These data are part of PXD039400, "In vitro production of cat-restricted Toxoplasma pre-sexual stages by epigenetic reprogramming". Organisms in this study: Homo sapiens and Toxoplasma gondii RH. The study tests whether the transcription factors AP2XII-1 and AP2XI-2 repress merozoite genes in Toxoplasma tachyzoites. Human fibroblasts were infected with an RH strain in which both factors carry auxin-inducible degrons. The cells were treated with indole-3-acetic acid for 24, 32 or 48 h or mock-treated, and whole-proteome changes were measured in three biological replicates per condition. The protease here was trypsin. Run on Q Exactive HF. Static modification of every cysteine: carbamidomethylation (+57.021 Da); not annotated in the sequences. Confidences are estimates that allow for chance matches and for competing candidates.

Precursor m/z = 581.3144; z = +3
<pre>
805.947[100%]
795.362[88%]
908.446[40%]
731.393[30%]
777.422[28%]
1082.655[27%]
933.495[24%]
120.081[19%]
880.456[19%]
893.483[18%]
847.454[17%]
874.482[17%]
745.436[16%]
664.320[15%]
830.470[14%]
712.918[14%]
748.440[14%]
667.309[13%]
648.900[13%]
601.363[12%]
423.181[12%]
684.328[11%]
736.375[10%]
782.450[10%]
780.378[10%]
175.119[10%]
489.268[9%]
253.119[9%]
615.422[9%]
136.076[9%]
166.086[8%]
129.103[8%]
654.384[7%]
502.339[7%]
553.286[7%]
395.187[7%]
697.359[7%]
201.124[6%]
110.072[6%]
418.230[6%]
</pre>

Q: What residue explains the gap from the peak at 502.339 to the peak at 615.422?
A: The interval measures 113.083 and matches leucine or isoleucine (L/I), residue mass 113.084.

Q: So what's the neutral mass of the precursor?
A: Neutral mass = 3 × (m/z − 1.00728) = 1740.921 Da.

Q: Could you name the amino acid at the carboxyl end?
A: Arginine (R)

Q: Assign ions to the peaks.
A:
| m/z | ion |
|---|---|
| 805.947 | y14++ |
| 1082.655 | y9 |
| 712.918 | y12++ |
| 175.119 | y1 |
| 615.422 | y5 |
| 502.339 | y4 |

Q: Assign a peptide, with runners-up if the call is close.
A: MGEEGRPEQILTLLR
Match probability: 99%

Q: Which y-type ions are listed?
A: y1, y4, y5, y9, y12 and y14.

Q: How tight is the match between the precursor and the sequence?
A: Calc. m/z 581.3137, error +1.2 ppm.

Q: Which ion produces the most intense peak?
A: m/z 805.947, ion y14++, the last 14 residues (GEEGRPEQILTLLR), charge 2+.

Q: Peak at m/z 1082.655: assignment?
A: What appears at m/z 1082.655 is y9, namely the last 9 residues (PEQILTLLR), charge 1+.